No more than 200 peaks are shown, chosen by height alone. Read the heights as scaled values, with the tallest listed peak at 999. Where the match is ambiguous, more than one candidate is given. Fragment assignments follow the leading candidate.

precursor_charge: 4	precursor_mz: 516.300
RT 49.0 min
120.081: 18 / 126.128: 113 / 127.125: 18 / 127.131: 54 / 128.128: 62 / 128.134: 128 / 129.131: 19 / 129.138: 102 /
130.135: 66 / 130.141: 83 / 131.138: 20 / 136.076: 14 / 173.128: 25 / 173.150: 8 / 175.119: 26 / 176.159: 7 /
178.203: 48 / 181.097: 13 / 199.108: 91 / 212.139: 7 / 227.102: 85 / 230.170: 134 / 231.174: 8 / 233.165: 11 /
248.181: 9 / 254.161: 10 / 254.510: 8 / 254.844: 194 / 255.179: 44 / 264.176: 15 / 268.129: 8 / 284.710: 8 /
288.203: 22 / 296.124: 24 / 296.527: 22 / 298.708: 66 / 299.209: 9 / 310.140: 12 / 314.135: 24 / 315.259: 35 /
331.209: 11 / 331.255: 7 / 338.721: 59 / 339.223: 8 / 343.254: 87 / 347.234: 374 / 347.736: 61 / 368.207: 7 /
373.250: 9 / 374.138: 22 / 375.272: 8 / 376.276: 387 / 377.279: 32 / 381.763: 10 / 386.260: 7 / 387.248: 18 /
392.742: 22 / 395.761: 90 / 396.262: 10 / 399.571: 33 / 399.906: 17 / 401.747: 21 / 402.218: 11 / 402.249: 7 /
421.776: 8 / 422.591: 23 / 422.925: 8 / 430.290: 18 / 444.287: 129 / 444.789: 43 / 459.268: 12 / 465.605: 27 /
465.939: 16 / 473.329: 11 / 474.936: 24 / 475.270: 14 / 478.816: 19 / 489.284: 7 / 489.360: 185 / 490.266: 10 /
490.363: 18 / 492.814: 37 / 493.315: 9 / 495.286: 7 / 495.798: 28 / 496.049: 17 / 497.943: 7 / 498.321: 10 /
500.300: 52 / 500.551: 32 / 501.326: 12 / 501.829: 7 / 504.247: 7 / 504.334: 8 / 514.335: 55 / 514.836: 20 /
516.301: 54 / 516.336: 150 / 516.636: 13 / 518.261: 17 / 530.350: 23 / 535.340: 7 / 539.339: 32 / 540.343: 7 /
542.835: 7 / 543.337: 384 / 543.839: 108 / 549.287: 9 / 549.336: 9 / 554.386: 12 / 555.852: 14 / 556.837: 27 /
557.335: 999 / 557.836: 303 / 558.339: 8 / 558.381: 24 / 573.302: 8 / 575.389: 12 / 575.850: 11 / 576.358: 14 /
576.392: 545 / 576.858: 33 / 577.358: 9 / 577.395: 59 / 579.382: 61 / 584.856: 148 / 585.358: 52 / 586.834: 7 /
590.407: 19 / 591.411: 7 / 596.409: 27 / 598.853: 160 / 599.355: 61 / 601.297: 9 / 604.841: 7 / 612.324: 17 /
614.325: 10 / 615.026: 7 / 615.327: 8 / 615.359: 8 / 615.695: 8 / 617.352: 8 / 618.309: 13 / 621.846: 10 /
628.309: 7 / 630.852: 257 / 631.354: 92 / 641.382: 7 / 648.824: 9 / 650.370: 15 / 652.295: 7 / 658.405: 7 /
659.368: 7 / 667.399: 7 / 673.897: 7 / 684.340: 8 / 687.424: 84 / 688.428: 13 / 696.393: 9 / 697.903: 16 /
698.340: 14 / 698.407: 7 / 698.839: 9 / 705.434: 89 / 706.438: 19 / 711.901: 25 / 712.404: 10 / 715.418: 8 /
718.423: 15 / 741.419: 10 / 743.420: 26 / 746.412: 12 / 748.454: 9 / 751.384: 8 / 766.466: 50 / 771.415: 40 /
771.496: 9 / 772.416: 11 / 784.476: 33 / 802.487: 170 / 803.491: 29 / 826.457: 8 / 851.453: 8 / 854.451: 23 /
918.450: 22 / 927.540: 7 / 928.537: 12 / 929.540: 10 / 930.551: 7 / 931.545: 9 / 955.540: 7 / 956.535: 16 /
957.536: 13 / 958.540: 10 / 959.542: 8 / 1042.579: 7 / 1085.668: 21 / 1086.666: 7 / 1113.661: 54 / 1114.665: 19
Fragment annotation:
376.276 y1 +K[+229.1629]
489.360 y2 +L
576.392 y3 +S
705.434 y4 +E
802.487 y5 +P
401.747 y5++
343.254 b1 +[+229.1629]-L
596.409 b3 +PR
298.708 b3++
347.234 b4++ +P
395.761 b5++ +P
444.287 b6++ +P
492.814 b7++ +P
1113.661 b8 +E
557.335 b8++
630.852 b9++ +M[+15.9949]
558.381 y3-H2O
687.424 y4-H2O
784.476 y5-H2O
392.742 y5-H2O++
579.382 b3-NH3
338.721 b4-NH3++
387.248 b5-NH3++
621.846 b9-H2O++
315.259 a1
1085.668 a8
500.300 precursor-CH4SO++++
516.301 precursor++++
199.108 internal PE-CO
227.102 internal PE
254.161 internal PR
296.124 internal PES-H2O
314.135 internal PES
374.138 internal PEM[+15.9949]
518.261 internal PPPPE
230.170 cleaved tag
126.128 tag reporter
127.125 tag reporter
127.131 tag reporter
128.128 tag reporter
128.134 tag reporter
129.131 tag reporter
129.138 tag reporter
130.135 tag reporter
130.141 tag reporter
131.138 tag reporter
231.174 cleaved tag iso1
299.209 b3++ iso1
339.223 b4-NH3++ iso1
347.736 b4++ iso1
377.279 y1 iso1
396.262 b5++ iso1
402.249 y5++ iso1
444.789 b6++ iso1
490.363 y2 iso1
493.315 b7++ iso1
500.551 precursor-CH4SO++++ iso1
557.836 b8++ iso1
558.339 b8++ iso2
577.395 y3 iso1
631.354 b9++ iso1
688.428 y4-H2O iso1
706.438 y4 iso1
803.491 y5 iso1
1086.666 a8 iso1
1114.665 b8 iso1
ID: [+229.1629]-LPRPPPPEM[+15.9949]PESLK[+229.1629]
Confidence: confident
Lower-ranked matches: none close
Modified residues: a TMT 6/10/11-plex tag on the N-terminus, oxidation on M9 and a TMT 6/10/11-plex tag on K14
Elemental formula: C88[13C]8H158N20[15N]2O25S
Monoisotopic mass: 2061.1698 Da
Cleavages seen: 12 of 13
Source protein: Solute carrier family 25 member 3 (Slc25a3, Q8VEM8)
Organism: Mus musculus
Measured neutral mass: 2061.171 Da
Order taken from the database: P2-R3

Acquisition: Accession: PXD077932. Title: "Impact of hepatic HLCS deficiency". The sample material stems from Mus musculus. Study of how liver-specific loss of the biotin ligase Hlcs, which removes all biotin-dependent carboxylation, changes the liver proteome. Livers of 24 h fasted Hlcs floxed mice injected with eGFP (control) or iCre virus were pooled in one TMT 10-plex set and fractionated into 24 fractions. Sample conditions: run type: fraction series; material: liver; genotype: Hlcs floxed; time: 24 h fasted; tmt mix: eGFP-injected control and iCre-injected Hlcs liver knockout; fraction: 5. The proteins had been digested by trypsin. Acquired on Orbitrap Fusion Lumos with HCD.